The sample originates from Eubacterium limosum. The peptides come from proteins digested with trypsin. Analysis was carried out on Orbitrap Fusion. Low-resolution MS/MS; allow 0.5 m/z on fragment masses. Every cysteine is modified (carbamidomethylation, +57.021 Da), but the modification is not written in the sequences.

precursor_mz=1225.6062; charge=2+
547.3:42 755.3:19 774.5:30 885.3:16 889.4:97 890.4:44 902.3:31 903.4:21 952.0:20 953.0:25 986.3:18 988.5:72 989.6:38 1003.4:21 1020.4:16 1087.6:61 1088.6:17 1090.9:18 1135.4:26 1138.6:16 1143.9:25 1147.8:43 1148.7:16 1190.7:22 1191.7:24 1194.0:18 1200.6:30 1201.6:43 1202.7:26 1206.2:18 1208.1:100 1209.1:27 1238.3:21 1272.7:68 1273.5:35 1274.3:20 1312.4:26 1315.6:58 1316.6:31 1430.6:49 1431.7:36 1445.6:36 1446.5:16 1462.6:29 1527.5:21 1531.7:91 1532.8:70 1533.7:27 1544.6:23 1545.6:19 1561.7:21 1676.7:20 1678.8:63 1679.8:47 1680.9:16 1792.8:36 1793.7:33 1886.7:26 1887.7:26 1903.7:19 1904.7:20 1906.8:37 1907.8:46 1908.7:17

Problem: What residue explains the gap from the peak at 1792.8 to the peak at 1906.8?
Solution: The two peaks differ by 114.0; this matches asparagine (N), residue mass 114.0.

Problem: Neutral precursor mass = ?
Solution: 2449.198 Da, from (m/z − 1.00728) × 2.

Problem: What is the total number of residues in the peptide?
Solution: The peptide has 22 residues.

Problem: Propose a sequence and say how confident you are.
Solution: GVNCINNFTDNNVVDNLSTVLK - 0.99

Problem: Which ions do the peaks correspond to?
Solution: y(8) at 889.4, y(14) at 1531.7, y(9) at 988.5, y(14) M+1 at 1532.8, y(15) at 1678.8, y(10) at 1087.6, y(12) at 1315.6, y(13) at 1430.6, y(15) M+1 at 1679.8, y(17) M+1 at 1907.8, y(8) M+1 at 890.4, y(20)^2 at 1147.8, y(11) at 1201.6, y(5) at 547.3, y(9) M+1 at 989.6, y(17) at 1906.8, y(13) M+1 at 1431.7, b(13)-17 at 1445.6, y(16) at 1792.8, y(16) M+1 at 1793.7, b(8)-17 at 902.3, y(12) M+1 at 1316.6, y(7) at 774.5, b(13) at 1462.6, b(17)-17 at 1886.7, b(10) at 1135.4, y(11) M+1 at 1202.7, b(17)-17 M+1 at 1887.7, b(14)-17 at 1544.6, b(9)-17 at 1003.4, b(8)-17 M+1 at 903.4, b(14) at 1561.7, b(17) M+1 at 1904.7, b(15) at 1676.7, b(14)-17 M+1 at 1545.6, b(17) at 1903.7, b(7)-17 at 755.3, y(10) M+1 at 1088.6, y(20)-18^2 at 1138.6, b(9) at 1020.4, b(13)-17 M+1 at 1446.5

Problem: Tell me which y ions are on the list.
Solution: y5, y7, y8, y9, y10, y11, y12, y13, y14, y15, y16, y17 and y20.

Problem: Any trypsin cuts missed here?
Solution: None.